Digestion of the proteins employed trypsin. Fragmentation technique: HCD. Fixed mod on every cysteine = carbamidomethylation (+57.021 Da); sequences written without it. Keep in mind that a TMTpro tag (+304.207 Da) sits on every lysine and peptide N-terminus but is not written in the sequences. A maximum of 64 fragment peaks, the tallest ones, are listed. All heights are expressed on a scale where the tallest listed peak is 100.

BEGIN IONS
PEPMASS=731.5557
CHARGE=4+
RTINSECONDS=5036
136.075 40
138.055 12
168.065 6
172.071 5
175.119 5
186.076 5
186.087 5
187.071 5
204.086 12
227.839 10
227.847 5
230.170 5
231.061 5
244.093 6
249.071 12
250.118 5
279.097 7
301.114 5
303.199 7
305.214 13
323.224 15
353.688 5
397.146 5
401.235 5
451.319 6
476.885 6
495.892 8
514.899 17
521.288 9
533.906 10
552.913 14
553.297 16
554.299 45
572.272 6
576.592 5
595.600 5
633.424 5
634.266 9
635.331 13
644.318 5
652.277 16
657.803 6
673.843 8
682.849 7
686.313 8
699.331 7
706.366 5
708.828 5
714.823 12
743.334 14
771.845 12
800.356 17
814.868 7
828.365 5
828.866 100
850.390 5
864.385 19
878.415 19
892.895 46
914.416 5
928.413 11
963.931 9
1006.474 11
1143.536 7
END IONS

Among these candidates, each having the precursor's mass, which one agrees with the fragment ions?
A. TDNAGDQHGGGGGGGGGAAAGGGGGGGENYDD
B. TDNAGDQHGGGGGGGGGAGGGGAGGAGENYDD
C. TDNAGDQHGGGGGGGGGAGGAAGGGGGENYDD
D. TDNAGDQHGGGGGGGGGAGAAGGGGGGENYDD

Choice D (TDNAGDQHGGGGGGGGGAGAAGGGGGGENYDD). Matches (b and y ions) = 17 for A, 17 for B, 17 for C and 19 for D.

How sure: 99%
Ion assignments:
  828.866 b17 2+
  892.895 b19 2+
  136.075 imm(Y)
  878.415 b6
  864.385 b18 2+
  800.356 b16 2+
  743.334 b14 2+
  305.214 tag ion
  635.331 b3
  249.071 y2
  714.823 b13 2+
  771.845 b15 2+
  1006.474 b7
  928.413 b20 2+
  963.931 b21 2+
  521.288 b2
  686.313 b12 2+
  279.097 internal-YD
  1143.536 b8
  244.093 internal-DQ
  572.272 b8 2+
  657.803 b11 2+
  301.114 internal-DNA
  187.071 internal-GE
  231.061 y2-H2O
  172.071 internal-GGG
  186.087 internal-NA
  706.366 b4